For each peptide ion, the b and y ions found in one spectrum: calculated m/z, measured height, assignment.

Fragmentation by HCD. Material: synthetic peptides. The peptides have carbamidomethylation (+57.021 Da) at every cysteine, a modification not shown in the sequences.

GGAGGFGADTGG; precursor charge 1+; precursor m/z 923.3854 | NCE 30
186.087 13 b3
234.108 49 y3
243.109 20 b4
300.130 71 b5
349.135 29 y4
420.173 19 y5
447.199 100 b6
477.194 58 y6
504.220 47 b7
575.257 45 b8
624.262 57 y7
690.284 55 b9
738.305 43 y9
791.332 42 b10

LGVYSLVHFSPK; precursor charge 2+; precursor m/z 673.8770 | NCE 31
147.113 16 y1
171.113 32 b2
244.166 43 y2
270.181 60 b3
331.198 37 y3
357.700 2 y6 2+
414.242 5 y7 2+
433.245 4 b4
457.758 15 y8 2+
478.266 25 y4
520.277 7 b5
539.290 61 y9 2+
588.824 21 y10 2+
615.325 60 y5
617.335 36 y11 2+
633.361 5 b6
714.393 57 y6
732.429 3 b7
827.477 35 y7
869.488 10 b8
914.509 100 y8
1016.556 9 b9
1077.573 94 y9
1103.588 14 b10
1176.641 7 y10
1200.641 1 b11
1233.663 15 y11

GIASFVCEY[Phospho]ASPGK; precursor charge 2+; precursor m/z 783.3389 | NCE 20
171.113 12 b2
242.150 19 b3
301.187 100 y3
329.182 17 b4
388.219 22 y4
459.256 6 y5
476.250 19 b5
545.717 5 y9 2+
575.319 38 b6
619.252 5 y10 2+
662.768 58 y11 2+
698.286 87 y12 2+
702.286 13 y6
735.349 7 b7
754.828 23 y13 2+
831.328 21 y7
991.359 88 y8
1090.427 82 y9
1178.459 14 b10
1237.496 32 y10
1265.491 56 b11
1324.528 25 y11
1395.565 6 y12

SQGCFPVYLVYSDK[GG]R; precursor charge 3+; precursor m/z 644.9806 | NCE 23
175.119 5 y1
209.132 4 y2 2+
216.098 43 b2
273.119 4 b3
310.162 1 y4 2+
391.693 16 y5 2+
417.257 15 y2
433.150 4 b4
441.227 11 y6 2+
497.769 6 y7 2+
532.284 12 y3
579.301 9 y8 2+
580.218 7 b5
619.316 37 y4
677.362 23 y10 2+
750.896 17 y11 2+
776.340 17 b7
782.379 86 y5
830.911 9 y12 2+
859.422 100 y13 2+
881.448 35 y6
939.403 28 b8
994.532 13 y7
1052.487 22 b9
1151.555 9 b10
1157.595 9 y8
1353.716 5 y10

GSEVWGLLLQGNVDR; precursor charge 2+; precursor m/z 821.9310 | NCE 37
145.061 9 b2
175.119 37 y1
274.103 33 b3
290.146 6 y2
373.172 11 b4
389.214 3 y3
503.257 5 y4
559.251 9 b5
560.279 36 y5
616.273 4 b6
688.337 34 y6
729.357 5 b7
801.421 61 y7
842.441 2 b8
914.505 60 y8
1027.589 23 y9
1084.611 100 y10
1254.648 2 b12
1270.690 54 y11
1369.759 3 y12

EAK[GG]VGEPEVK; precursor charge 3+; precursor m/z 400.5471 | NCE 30
147.113 16 y1
201.087 2 b2
236.642 39 y4 2+
246.181 46 y2
375.224 9 y3
443.225 10 b3
472.277 100 y4
500.277 2 y8 2+
542.293 1 b4
599.315 2 b5
601.319 5 y5
658.341 39 y6
757.409 7 y7

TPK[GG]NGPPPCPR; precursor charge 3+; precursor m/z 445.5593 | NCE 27
175.119 2 y1
199.108 2 b2
272.172 4 y2
306.659 3 b5 2+
313.658 13 y5 2+
355.185 22 b6 2+
362.184 9 y6 2+
403.711 8 b7 2+
432.202 6 y3
529.255 100 y4
555.289 6 b4
612.310 26 b5
617.311 3 y10 2+
626.308 80 y5
709.363 7 b6
723.361 3 y6

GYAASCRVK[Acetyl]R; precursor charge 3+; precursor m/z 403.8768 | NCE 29
175.119 3 y1
221.092 7 b2
292.129 1 b3
424.232 7 y6 2+
444.293 1 y3
459.751 26 y7 2+
495.269 100 y8 2+

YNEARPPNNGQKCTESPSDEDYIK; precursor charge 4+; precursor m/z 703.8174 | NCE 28
147.113 17 y1
260.197 12 y2
278.114 50 b2
407.156 13 b3
423.260 15 y3
483.724 78 y8 2+
527.240 22 y9 2+
538.287 9 y4
557.257 4 b10 2+
616.276 4 b16 3+
634.294 14 b5
667.330 15 y5
685.334 6 b12 2+
726.992 5 y19 3+
765.349 5 b13 2+
779.026 13 y20 3+
782.357 22 y6
786.348 13 y13 2+
802.705 47 y21 3+
815.873 4 b14 2+
845.719 100 y22 3+
850.378 3 y14 2+
869.389 40 y7
880.394 13 b15 2+
883.733 87 y23 3+
923.910 13 b16 2+
935.910 5 y16 2+
942.443 3 b8
966.441 76 y8
992.931 4 y17 2+
1053.474 32 y9
1089.984 4 y19 2+
1182.516 5 y10
1195.501 6 b21 2+
1241.566 5 b11
1283.564 9 y11
1443.594 6 y12

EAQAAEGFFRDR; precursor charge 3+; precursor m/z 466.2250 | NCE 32
175.119 18 y1
201.087 6 b2
290.146 3 y2
297.161 2 y4 2+
329.146 2 b3
370.696 2 y5 2+
399.206 43 y6 2+
463.728 31 y7 2+
499.246 72 y8 2+
534.765 100 y9 2+
598.794 26 y10 2+
634.313 7 y11 2+
797.405 2 y6